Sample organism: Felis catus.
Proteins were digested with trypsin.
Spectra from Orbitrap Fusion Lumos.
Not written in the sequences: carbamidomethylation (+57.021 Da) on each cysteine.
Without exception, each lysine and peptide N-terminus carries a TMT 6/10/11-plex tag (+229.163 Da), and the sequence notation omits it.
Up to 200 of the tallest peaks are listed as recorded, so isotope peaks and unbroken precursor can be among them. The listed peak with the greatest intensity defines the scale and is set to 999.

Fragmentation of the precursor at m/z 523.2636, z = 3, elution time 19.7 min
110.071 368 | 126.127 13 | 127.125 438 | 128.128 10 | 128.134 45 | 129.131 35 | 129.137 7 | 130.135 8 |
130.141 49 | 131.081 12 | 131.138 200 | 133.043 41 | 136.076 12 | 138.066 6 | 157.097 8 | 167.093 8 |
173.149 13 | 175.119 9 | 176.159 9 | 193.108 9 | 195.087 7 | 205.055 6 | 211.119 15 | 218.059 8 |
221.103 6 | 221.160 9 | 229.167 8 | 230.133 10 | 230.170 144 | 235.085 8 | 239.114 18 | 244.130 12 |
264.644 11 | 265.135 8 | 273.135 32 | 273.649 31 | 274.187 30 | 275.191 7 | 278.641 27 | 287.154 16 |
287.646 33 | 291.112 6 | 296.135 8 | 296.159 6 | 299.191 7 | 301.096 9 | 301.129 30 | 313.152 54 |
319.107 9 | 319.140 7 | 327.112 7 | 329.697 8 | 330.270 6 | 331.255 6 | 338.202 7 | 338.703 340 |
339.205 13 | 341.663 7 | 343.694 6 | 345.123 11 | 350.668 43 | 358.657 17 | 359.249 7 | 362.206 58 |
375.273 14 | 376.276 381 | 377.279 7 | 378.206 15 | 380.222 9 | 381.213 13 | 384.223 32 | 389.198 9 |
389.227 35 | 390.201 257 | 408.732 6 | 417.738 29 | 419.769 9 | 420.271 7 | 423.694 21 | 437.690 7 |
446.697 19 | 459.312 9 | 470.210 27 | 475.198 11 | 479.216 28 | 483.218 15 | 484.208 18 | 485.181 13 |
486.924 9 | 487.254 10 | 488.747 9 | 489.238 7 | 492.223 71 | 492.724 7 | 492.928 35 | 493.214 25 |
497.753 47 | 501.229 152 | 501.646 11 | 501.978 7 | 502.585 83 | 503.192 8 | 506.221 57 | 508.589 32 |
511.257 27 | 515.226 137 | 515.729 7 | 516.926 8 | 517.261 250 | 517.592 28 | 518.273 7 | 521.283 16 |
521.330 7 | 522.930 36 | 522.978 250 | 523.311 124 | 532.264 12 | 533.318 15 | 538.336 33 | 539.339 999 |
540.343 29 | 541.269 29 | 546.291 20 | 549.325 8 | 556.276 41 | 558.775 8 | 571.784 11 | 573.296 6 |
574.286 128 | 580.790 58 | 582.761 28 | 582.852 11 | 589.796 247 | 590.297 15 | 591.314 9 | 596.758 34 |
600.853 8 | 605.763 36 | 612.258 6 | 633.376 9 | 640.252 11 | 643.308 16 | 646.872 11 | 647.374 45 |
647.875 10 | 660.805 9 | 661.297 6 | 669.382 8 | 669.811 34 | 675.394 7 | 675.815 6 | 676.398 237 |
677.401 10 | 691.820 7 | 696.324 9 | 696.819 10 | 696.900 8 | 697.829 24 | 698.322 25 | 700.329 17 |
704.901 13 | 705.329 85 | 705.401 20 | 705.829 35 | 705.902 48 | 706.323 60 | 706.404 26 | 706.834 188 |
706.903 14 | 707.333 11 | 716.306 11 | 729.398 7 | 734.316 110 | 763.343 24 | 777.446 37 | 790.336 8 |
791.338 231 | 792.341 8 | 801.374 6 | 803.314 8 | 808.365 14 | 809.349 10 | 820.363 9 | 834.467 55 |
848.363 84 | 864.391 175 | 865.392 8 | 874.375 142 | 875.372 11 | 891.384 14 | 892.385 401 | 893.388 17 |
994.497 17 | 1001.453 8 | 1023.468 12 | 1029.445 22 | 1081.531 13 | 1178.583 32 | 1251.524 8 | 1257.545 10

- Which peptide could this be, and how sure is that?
  CPSCGTHYK - firm, 99%

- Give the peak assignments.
  y2 539.339 | tag reporter 127.125 | b6 892.385 | y1 376.276 | Imm-H 110.071 | y3 2+ 338.703 | b1 390.201 | precursor-H2O 3+ 517.261 | y8 2+ 589.796 | y3 676.398 | b5 791.338 | tag reporter 131.138 | a6 864.391 | whole tag 230.170 | b6-H2O 874.375 | b7 2+ 515.226 | b3 574.286 | b4 734.316 | a4 706.323 | a1 362.206 | y8-H2O 2+ 580.790 | b7-H2O 2+ 506.221 | y5 834.467 | tag reporter 130.141 | y6 2+ 497.753 | tag reporter 128.134 | b3-H2O 556.276 | Imm-C(cam) 133.043 | y4 777.446 | y4 2+ 389.227 | tag reporter 129.131 | b8 2+ 596.758 | int HY-CO 273.135 | y8 1178.583 | int HY 301.129 | y7 2+ 541.269 | y2 isotope 540.343 | y5 2+ 417.738 | precursor-H2O 3+ isotope 517.592 | a5 763.343 | b7 1029.445 | a3 546.291 | int TH 239.114 | y6 994.497 | b6 isotope 893.388 | int TH-CO 211.119 | y8 2+ isotope 590.297 | y7 1081.531 | tag reporter 126.127 | y3 2+ isotope 339.205 | y7-H2O 2+ 532.264 | Imm-Y 136.076 | b6-H2O isotope 875.372 | b4-H2O 716.306 | int PSCGTH 640.252 | int PSC 345.123 | y3 isotope 677.401 | tag reporter 128.128 | b2 487.254 | int CGT-H2O 301.096 | int CGT 319.107 | y4-H2O 2+ 380.222 | y6-H2O 2+ 488.747 | a6 isotope 865.392 | int GTH 296.135 | int CG 218.059 | b5 isotope 792.341 | tag reporter 130.135 | a7 1001.453 | int PSCGT 503.192 | y6-NH3 2+ 489.238 | b7 2+ isotope 515.729 | int PSC-H2O 327.112 | y1 isotope 377.279 | y1-NH3 359.249 | tag reporter 129.137 | y2-H2O 521.330 | int TH-H2O 221.103 | y5-H2O 2+ 408.732

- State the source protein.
  Cytochrome c oxidase subunit 5B, mitochondrial (COX5B, A0ABI7XUB4), residues 113 to 121.